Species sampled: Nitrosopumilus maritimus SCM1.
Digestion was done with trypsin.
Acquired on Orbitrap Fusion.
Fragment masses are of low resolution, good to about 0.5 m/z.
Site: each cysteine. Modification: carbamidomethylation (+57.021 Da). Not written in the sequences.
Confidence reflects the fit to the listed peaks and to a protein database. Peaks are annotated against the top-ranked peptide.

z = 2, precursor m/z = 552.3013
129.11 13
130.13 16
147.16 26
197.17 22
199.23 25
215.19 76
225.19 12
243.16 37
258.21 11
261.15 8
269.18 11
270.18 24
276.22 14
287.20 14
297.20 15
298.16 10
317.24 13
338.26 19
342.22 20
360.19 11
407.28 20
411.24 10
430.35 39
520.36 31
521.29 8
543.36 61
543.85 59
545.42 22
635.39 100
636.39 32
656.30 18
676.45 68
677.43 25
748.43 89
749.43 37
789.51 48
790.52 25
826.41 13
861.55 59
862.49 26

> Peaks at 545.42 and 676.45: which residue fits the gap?
The interval measures 131.03 and matches methionine (M), residue mass 131.04.

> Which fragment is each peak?
147.16 is y1 +K, 317.24 is y3 +GL, 430.35 is y4 +L, 545.42 is y5 +D, 676.45 is y6 +M, 789.51 is y7 +I, 129.11 is y1-H2O, 130.13 is y1-NH3, 297.20 is b2-H2O, 411.24 is b3-NH3, 656.30 is b5-H2O, 826.41 is b7-H2O, 287.20 is a2, 543.36 is precursor-H2O++, 677.43 is y6 13C, 790.52 is y7 13C

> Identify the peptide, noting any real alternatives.
QWIMDLGLK - confident, 99%

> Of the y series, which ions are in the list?
y1, y3, y4, y5, y6 and y7.

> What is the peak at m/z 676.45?
m/z 676.45 = y6; the last 6 residues (MDLGLK), charge 1+.

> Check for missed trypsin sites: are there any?
No site was missed.